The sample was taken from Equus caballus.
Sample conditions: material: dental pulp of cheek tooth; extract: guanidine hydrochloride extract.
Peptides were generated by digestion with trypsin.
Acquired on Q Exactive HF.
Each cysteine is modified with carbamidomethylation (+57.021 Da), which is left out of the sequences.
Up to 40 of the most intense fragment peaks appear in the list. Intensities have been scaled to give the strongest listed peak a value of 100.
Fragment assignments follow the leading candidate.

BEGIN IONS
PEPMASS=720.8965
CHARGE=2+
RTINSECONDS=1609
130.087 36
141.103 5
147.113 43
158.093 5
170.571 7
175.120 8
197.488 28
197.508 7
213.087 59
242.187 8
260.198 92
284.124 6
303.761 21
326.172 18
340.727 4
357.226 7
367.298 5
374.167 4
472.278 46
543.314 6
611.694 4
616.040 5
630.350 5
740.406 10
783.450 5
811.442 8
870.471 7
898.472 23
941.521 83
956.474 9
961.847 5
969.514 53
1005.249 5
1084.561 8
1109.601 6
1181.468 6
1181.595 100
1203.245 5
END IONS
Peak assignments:
* 130.087 = y1-NH3
* 147.113 = y1
* 213.087 = internal PD
* 242.187 = y2-H2O
* 260.198 = y2
* 284.124 = internal APD
* 326.172 = internal PDL
* 357.226 = b3
* 374.167 = internal TNAS
* 472.278 = y4
* 543.314 = y5
* 630.350 = y6
* 740.406 = b7
* 783.450 = a8
* 811.442 = b8
* 898.472 = b9
* 941.521 = a10
* 969.514 = b10
* 1084.561 = y11
* 1181.595 = b12
Proposed sequence: LSRPATNASAPDLK
How sure: 0.99
Error: +3.6 ppm
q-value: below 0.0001
Source protein: Microtubule-associated protein (MAP4, A0A3Q2LJQ0)
Protein positions: 1989-2002
Neutral mass: 1439.778 Da
Order taken from the database: L1-R3, P4-N7, P11-D12